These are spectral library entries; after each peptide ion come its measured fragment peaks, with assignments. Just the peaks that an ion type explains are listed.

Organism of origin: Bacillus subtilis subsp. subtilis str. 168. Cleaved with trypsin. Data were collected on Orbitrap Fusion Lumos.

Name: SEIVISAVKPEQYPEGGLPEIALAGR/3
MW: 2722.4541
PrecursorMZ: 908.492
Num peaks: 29
217.082 195 b2
227.103 104 internal PE
330.166 406 b3
413.743 177 y8^2
429.235 416 b4
454.230 78 internal PEGGL
487.299 85 y5
542.319 155 b5
640.354 549 y13^2
682.378 84 b7-H2O
721.887 109 y14^2
722.386 126 y14^2+i
799.457 156 b8
826.479 999 y8
892.955 92 b17^2
898.963 138 y17^2
949.500 83 b18^2
963.010 153 y18^2
996.583 83 y10
1012.544 95 y19^2
1048.063 100 y20^2
1053.605 130 y11
1054.609 138 y11+i
1091.580 393 y21^2
1148.121 281 y22^2
1182.648 94 y12
1197.656 146 y23^2
1279.702 532 y13
1444.770 363 b13
How sure: 0.99

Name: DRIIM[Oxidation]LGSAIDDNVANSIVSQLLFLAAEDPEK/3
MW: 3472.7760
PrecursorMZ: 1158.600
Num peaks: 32
373.208 720 y3
488.235 782 y4
617.278 262 y5
645.339 189 b5
688.315 865 y6
759.352 895 y7
765.385 449 b14^2
872.436 807 y8
892.435 309 b17-H2O^2
892.935 477 b17-NH3^2
901.441 606 b17^2
948.977 352 b18-H2O^2
973.516 274 b9
1007.517 387 b19^2
1019.504 999 y9
1086.596 252 b10
1132.588 952 y10
1163.097 220 b22-NH3^2
1171.604 576 b22^2
1228.145 366 b23^2
1245.668 389 y11
1358.223 329 b25^2
1373.738 163 y12
1393.744 356 b26^2
1460.762 877 y13
1493.783 227 b28^2
1529.758 183 b14
1530.767 218 b14+i
1559.831 737 y14
1600.796 224 b15
1759.939 167 y16
1945.027 180 y18
How sure: 0.99